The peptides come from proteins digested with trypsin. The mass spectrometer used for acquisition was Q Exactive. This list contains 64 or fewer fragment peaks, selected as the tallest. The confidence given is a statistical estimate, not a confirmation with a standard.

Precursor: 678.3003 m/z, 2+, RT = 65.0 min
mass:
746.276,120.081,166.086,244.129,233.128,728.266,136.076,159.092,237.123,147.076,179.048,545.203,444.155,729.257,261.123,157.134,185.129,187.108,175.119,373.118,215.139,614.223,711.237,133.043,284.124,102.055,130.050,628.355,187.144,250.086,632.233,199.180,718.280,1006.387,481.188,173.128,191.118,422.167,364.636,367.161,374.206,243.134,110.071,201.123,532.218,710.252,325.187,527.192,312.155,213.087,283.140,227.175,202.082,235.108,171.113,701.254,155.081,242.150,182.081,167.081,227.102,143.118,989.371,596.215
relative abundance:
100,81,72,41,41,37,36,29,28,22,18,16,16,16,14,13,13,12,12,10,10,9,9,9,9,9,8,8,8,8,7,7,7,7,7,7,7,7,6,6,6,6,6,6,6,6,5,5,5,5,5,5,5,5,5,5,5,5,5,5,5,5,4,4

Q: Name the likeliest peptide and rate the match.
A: C[+57.0215]PDATSNPYLAF, probability 99%

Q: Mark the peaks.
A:
immonium F 120.081
a1 133.043
immonium Y 136.076
internal LA-CO 157.134
y1 166.086
internal LA 185.129
internal SN 202.082
internal PD 213.087
internal PY-CO 233.128
y2 237.123
internal PY 261.123
internal PDA 284.124
b3 373.118
internal PYL 374.206
b4 444.155
b5-H2O 527.192
b5 545.203
b6-H2O 614.223
b6 632.233
a7 718.280
b7-H2O 728.266
b7-NH3 729.257
b7 746.276
b9-NH3 989.371
b9 1006.387

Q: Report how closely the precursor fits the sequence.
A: With a calculated m/z of 678.3005, the error comes to -0.2 ppm.

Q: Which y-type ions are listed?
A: y1 and y2.